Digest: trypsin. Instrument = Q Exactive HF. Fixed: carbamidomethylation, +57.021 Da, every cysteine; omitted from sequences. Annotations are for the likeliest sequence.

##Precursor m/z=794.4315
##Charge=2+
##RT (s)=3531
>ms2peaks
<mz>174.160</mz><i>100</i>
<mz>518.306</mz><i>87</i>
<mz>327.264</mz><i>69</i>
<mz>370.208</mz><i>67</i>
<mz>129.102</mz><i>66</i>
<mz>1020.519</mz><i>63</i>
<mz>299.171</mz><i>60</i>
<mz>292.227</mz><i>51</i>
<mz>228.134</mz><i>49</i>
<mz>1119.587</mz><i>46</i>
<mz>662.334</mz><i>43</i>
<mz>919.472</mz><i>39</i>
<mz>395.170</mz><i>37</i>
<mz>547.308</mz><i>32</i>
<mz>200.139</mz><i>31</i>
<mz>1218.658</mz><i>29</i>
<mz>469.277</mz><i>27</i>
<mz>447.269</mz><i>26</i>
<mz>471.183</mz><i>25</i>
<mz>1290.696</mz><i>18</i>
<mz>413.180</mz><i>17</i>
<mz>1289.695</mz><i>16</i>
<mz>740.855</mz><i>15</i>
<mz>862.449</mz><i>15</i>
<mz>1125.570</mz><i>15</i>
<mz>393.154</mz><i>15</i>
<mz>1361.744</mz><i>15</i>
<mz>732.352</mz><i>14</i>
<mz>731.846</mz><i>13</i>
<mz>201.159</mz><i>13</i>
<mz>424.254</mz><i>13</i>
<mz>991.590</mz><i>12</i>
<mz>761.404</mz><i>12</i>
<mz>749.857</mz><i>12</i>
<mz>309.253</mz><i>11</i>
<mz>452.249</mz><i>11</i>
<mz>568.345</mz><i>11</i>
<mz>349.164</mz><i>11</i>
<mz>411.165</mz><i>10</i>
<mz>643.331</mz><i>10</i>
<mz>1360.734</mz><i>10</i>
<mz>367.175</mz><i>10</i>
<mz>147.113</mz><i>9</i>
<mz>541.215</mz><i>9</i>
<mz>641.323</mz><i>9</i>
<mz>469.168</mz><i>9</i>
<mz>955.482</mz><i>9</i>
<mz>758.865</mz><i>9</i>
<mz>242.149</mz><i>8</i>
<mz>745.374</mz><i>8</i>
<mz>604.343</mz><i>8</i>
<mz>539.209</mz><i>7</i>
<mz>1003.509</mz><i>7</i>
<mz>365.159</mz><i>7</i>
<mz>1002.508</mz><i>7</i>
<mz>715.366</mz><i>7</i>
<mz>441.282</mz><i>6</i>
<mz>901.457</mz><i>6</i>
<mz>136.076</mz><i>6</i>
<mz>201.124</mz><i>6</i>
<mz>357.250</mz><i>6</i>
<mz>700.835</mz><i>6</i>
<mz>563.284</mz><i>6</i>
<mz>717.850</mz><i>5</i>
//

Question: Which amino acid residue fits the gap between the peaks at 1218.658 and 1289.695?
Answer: Peak-to-peak difference 71.037; matches alanine (A), residue mass 71.037.

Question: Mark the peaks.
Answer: 129.102 [y1-18], 147.113 [y1], 200.139 [a2], 201.124 [int VT], 228.134 [b2], 242.149 [int AAV], 299.171 [b3], 370.208 [b4], 441.282 [a5], 452.249 [b5-17], 469.277 [b5], 547.308 [y5], 568.345 [b6], 662.334 [y6], 761.404 [y7], 862.449 [y8], 901.457 [y9-18], 919.472 [y9], 1002.508 [y10-18], 1003.509 [y10-18+i], 1020.519 [y10], 1119.587 [y11], 1218.658 [y12], 1289.695 [y13], 1290.696 [y13+i], 1360.734 [y14], 1361.744 [y14+i]

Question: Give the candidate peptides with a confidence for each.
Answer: {"NLAAVVTGTVN[+0.9840]GETLK": 0.99}

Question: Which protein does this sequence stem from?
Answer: KxYKxGKxW signal peptide domain-containing protein (JH395_08310, A0AAX1K6T1, Lactiplantibacillus plantarum), residues 728 to 743 (not unique: other genes encoding it, 4).

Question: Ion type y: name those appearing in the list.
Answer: y1, y5, y6, y7, y8, y9, y10, y11, y12, y13 and y14.

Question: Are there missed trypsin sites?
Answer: No, none.